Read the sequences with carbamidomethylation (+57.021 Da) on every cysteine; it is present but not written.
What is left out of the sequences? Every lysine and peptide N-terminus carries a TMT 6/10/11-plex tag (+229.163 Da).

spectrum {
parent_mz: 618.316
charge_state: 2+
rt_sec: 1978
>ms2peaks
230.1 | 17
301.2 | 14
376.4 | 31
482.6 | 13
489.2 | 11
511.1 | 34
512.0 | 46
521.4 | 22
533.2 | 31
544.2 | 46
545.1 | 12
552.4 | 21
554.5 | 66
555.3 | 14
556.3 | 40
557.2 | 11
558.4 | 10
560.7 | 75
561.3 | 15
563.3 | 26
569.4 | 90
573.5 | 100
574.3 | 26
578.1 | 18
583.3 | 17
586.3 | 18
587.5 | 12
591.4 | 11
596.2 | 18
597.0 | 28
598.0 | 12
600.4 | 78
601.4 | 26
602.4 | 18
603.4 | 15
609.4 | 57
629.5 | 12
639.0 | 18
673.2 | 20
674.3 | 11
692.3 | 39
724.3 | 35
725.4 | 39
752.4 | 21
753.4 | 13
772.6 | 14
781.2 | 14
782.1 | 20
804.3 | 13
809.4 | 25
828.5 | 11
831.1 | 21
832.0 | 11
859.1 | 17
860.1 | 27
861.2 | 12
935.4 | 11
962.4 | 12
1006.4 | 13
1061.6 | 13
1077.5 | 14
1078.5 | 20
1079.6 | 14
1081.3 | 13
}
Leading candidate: AAGDEMGTVR 0.90
PTMs: only the fixed ones; Chemical formula: C47[13C]4H87N14[15N]O18S; Theoretical neutral mass: 1234.6179 Da; Share of listed intensity explained: 17%; Bond coverage: 6 of 9; Organism: Mus musculus; Residues whose order the peaks leave open: A2-D4, G7-T8
Annotated peaks:
b1 301.2
b4 544.2
b4 13C 545.1
y5 563.3
parent-H2O²⁺ 609.4
b5 673.2
b5 13C 674.3
y6 692.3
b6 804.3
y9 935.4
b8 962.4
b9 1061.6

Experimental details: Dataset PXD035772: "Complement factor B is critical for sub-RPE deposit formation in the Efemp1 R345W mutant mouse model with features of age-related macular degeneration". The analysed material came from Mus musculus. Digestion protease: trypsin. Acquisition details: instrument Orbitrap Fusion Lumos, fragmentation CID. Fragment tolerance: 0.5 m/z.